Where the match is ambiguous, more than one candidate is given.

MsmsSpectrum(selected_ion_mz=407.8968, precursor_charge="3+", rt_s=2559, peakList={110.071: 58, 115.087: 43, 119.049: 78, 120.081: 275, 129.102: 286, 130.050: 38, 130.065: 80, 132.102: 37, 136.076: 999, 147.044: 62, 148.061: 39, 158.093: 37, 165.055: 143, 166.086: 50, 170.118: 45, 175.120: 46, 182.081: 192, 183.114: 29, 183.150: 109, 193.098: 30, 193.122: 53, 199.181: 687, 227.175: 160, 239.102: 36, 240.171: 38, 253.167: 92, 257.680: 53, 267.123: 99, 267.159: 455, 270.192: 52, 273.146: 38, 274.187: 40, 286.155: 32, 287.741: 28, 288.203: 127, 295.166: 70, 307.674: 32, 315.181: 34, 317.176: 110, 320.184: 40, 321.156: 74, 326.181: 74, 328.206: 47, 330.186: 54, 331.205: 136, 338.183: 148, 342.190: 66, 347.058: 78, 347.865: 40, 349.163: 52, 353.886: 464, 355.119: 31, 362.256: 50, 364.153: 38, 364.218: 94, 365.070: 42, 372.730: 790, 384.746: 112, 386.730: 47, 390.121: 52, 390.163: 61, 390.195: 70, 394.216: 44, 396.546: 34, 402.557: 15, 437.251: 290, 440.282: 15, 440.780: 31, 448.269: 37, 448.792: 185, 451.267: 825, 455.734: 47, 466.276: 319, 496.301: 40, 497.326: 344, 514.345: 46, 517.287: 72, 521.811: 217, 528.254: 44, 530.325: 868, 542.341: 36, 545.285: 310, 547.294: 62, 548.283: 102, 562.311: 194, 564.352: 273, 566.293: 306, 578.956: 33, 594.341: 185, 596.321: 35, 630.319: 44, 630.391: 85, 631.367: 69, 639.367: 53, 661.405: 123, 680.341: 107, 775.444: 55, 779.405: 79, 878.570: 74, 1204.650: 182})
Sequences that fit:
- KKWVNEVRY (99%)
Formula: C57H88N16O14
Species: Homo sapiens
Residues whose order the peaks leave open: none
Interpreted peaks: 129.102 = b2++, 136.076 = Y immonium, 182.081 = y1+, 240.171 = b2-NH3+, 320.184 = b5-NH3++, 321.156 = y2-NH3+, 338.183 = y2+, 437.251 = y3+, 542.341 = b4+, 547.294 = y8++, 548.283 = y4-H2O+, 566.293 = y4+, 639.367 = b5-NH3+, 680.341 = y5+, 779.405 = y6+
Probable co-eluting peptide: YKRNPILRY, 3+, precursor 408.24. Ions: 448.269 = b3+, 451.267 = y3+, 562.311 = b4+, 564.352 = y4+, 661.405 = y5+, 775.444 = y6+

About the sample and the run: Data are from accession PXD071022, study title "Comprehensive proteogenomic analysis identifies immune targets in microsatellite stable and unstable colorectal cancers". Source organism: Homo sapiens. Frozen tumour tissue was homogenised and lysed in CHAPS. MHC I complexes were immunoprecipitated with W6/32, eluted with acid and peptides desalted on C18 stage tips. Runs used a nanoLC Aurora 25 cm C18 column with a 106 min gradient on an Orbitrap Ascend in DDA mode. Sample conditions: material: primary tumor tissue (colon); clinical group: colorectal adenocarcinoma; extract: HLA class I peptides (W6/32 immunoprecipitation). No digest: the peptides were measured without adding a protease. The mass spectrometer used for acquisition was Orbitrap Ascend.